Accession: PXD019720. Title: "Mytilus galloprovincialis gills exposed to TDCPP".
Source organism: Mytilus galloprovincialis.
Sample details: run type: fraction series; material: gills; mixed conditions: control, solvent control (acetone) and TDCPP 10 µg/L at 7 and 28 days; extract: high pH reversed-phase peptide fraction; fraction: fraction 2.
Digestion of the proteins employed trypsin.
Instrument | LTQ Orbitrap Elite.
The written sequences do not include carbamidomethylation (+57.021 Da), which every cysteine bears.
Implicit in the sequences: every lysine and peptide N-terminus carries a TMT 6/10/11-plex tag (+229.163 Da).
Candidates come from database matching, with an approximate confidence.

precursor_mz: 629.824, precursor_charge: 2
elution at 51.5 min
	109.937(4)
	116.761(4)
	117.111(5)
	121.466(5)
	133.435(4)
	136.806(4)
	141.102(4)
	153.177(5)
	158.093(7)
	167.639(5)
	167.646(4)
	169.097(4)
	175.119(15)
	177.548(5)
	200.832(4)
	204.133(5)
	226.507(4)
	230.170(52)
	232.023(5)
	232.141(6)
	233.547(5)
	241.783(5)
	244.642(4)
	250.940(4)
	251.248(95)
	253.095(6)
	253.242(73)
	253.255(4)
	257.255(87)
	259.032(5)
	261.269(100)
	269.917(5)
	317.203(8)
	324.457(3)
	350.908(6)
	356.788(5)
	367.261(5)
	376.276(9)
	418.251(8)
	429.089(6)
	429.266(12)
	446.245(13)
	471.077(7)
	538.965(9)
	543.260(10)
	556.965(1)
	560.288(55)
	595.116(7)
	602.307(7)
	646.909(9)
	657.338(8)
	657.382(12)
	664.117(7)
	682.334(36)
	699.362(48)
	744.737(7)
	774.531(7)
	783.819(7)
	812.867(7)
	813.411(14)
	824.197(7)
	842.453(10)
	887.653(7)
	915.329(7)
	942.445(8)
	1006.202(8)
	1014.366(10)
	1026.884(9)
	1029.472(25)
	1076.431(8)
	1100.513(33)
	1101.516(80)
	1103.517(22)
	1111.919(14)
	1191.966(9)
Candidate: SENPPLCGR (confident)
PTMs: only the fixed ones | Formula: C49[13C]4H88N15[15N]O17S | Monoisotopic mass: 1257.6339 Da | Share of listed intensity explained: 26% | Backbone bonds with an ion: 6 of 8 | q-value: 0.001 | Protein match: Splicing factor 3B subunit 3 (MGAL_10B030098, A0A8B6HHU2) | Position in protein: 1017-1025 | Residues the ladder does not order: P5-C7
Peak labels: y1-17 (158.093), y1 (175.119), cleaved tag (230.170), y2 (232.141), b1 (317.203), a2 (418.251), b2 (446.245), b3-17 (543.260), b3 (560.288), y5 (602.307), b4 (657.338), y6-17 (682.334), y6 (699.362), y7 (813.411), y8 (942.445)